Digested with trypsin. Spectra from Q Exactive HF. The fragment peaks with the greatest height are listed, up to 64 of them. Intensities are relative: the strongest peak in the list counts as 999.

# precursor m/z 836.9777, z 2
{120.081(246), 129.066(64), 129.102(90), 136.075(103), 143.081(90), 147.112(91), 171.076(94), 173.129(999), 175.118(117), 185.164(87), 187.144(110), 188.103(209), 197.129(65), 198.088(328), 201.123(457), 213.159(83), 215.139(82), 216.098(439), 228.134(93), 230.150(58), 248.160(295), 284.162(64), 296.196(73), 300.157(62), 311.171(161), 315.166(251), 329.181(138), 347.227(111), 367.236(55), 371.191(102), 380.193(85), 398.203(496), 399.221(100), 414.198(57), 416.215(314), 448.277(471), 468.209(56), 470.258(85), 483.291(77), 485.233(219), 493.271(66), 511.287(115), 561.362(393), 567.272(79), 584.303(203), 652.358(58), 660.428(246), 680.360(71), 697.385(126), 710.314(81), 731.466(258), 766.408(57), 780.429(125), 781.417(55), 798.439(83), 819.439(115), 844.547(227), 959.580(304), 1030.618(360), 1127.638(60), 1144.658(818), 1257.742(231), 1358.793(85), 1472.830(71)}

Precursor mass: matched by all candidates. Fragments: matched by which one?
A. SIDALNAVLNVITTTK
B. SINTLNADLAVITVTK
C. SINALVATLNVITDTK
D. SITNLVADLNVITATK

SINTLNADLAVITVTK, candidate B.

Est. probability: 0.99
Fragment assignments:
  129.102 y1-H2O
  147.112 y1
  173.129 a2
  185.164 internal VI-CO
  187.144 internal TL-CO
  188.103 internal NT-CO
  197.129 internal TL-H2O
  198.088 internal NT-H2O
  201.123 b2
  213.159 internal VI
  215.139 internal TL
  216.098 internal NT
  228.134 internal IN
  230.150 y2-H2O
  248.160 y2
  300.157 internal ADL
  311.171 internal INT-H2O
  315.166 b3
  329.181 internal INT
  347.227 y3
  371.191 internal ADLA
  398.203 b4-H2O
  399.221 internal DLAV
  414.198 internal LNAD
  416.215 b4
  448.277 y4
  511.287 b5-H2O
  561.362 y5
  660.428 y6
  731.466 y7
  844.547 y8
  959.580 y9
  1030.618 y10
  1127.638 y11-NH3
  1144.658 y11
  1257.742 y12
  1358.793 y13
  1472.830 y14